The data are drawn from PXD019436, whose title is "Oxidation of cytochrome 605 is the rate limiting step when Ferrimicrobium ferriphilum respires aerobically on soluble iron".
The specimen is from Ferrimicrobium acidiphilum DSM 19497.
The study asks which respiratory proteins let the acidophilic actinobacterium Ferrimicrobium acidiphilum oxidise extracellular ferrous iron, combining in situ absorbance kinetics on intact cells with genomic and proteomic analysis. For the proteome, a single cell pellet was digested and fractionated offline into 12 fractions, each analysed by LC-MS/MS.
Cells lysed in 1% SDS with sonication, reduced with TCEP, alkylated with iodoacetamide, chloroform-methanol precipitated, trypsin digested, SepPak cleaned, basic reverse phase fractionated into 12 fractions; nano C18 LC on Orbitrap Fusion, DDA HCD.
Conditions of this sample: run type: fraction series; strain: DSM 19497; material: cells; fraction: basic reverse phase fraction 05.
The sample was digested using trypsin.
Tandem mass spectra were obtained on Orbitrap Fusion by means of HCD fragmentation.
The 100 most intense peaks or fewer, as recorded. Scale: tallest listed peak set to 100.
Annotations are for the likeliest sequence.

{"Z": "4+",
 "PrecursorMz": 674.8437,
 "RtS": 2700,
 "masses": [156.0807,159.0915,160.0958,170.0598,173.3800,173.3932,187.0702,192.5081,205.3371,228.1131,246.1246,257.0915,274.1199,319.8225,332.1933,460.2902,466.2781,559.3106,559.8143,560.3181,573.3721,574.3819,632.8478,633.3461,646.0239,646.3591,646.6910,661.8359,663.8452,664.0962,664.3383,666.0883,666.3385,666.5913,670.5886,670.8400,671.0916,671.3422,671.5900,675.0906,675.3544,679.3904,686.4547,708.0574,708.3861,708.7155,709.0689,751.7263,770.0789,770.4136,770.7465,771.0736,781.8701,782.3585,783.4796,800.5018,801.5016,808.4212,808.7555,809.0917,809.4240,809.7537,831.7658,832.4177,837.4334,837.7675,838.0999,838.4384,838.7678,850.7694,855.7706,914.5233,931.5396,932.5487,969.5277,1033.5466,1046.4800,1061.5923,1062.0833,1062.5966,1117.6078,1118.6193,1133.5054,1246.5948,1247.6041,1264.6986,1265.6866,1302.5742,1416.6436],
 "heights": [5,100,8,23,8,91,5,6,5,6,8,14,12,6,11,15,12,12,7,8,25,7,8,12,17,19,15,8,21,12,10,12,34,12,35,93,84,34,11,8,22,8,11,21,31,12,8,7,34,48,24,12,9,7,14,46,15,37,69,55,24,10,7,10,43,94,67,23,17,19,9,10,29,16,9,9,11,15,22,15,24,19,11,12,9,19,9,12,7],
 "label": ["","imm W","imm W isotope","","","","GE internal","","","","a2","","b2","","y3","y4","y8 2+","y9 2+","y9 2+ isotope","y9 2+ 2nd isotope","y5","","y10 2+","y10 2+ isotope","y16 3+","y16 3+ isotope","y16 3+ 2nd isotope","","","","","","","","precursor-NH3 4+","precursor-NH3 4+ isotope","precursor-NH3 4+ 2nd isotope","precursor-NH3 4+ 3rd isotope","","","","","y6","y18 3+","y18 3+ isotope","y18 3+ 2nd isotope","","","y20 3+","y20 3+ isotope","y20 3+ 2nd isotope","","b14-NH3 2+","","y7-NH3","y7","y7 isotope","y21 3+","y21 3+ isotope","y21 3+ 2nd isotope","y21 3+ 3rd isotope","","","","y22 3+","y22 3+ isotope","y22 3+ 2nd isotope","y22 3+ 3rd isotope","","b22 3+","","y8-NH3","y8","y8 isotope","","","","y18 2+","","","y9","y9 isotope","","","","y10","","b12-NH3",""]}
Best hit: WSN[Deamidated]GESVTSRDVIFWMNLLKANK
Match confidence: 80%
Next best: something unlisted - 20%
Neutral mass: 2695.346 Da